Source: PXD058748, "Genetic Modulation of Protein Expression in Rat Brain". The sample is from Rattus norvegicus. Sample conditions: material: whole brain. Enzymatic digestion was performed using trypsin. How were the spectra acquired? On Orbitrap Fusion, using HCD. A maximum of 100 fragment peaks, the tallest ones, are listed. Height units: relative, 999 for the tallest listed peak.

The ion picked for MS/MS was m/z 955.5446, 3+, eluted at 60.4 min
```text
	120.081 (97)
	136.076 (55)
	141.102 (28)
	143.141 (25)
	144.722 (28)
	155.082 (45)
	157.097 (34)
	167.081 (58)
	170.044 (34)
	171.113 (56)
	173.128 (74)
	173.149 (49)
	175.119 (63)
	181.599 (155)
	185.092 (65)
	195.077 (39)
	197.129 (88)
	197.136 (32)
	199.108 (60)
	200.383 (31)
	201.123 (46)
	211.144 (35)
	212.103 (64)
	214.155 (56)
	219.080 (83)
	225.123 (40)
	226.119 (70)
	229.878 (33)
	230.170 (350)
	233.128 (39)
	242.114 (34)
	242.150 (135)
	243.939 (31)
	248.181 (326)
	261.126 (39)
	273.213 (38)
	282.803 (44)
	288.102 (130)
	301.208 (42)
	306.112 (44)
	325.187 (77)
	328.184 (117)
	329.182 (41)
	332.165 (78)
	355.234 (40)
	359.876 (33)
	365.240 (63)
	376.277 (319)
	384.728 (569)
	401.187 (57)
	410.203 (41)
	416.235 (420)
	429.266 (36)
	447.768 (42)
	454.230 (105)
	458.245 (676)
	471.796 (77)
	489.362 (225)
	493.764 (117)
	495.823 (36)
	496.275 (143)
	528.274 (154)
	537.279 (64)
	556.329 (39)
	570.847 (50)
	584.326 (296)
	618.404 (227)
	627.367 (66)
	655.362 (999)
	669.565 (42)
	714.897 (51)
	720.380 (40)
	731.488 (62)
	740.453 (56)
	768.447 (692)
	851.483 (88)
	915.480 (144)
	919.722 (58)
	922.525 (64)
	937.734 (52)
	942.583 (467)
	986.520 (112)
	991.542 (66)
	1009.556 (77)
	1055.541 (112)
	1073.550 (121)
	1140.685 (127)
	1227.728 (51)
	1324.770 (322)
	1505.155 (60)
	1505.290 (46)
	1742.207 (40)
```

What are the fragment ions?
b5 at 655.362; b6 at 768.447; y6 at 942.583; b2 at 416.235; whole tag at 230.170; y10 at 1324.770; y1 at 376.277; b4 at 584.326; y3 at 618.404; y2 at 489.362; b7 at 915.480; int(LQ) at 242.150; int(M(+15.99)AS-H2O) at 288.102; y8 at 1140.685; b9 at 1073.550; b8 at 986.520; b9-H2O at 1055.541; int(PNLE) at 454.230; b7-CH4SO at 851.483; int(M(+15.99)A) at 219.080; int(ALM(+15.99)) at 332.165; int(PNL) at 325.187; b9-CH4SO at 1009.556; y6²⁺ at 471.796; int(SL-CO) at 173.128; a5 at 627.367; int(PS) at 185.092; b8-CH4SO at 922.525; int(PN) at 212.103; y4 at 731.488; int(PT) at 199.108; int(PS-H2O) at 167.081; int(LQ-CO) at 214.155; int(PT-CO) at 171.113; a6 at 740.453; y9 at 1227.728; y8²⁺ at 570.847; int(SL) at 201.123; int(M(+15.99)AS) at 306.112; b1 at 301.208; int(SLQ) at 329.182; int(PTPN) at 410.203; int(LQL) at 355.234; int(LM(+15.99)) at 261.126; a4 at 556.329; a1 at 273.213; int(LP) at 211.144; int(PS-CO) at 157.097

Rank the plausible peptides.
1. (+229.16)-ADPAALM(+15.99)ASLQLLPSPTPNLEIK(+229.16): 99%

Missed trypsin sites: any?
None.

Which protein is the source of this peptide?
Retinal dehydrogenase 2 (Aldh1a2, Q63639), residues 14 to 36.

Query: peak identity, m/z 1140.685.
The ion observed at m/z 1140.685 is y8. It represents the last 8 residues (PTPNLEIK), charge 1+.